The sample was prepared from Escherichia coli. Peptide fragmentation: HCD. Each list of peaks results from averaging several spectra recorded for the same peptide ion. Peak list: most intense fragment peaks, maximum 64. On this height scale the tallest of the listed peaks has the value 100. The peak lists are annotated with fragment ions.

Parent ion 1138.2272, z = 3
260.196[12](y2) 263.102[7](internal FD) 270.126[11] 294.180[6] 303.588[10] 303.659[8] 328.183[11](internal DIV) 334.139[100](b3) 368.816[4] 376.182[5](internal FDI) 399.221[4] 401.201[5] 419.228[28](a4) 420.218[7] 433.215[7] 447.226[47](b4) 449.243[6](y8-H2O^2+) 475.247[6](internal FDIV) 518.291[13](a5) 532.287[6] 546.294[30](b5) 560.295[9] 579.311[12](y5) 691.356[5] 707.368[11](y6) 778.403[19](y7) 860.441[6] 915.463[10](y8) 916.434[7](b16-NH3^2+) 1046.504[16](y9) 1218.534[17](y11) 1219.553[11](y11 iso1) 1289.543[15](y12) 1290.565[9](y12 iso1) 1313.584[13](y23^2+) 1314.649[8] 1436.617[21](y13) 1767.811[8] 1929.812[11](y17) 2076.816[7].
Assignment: AFDIVIQPTIHTFYTTQFAGDMHAQFGDIK, probability 90%
Cleavages seen: 14 of 29; Organism: Escherichia coli; Stretches of unproven order: A1-D3, I6-Q7, P8-F13, Y14-Q17, G20-D21, F26-D28, I29-K30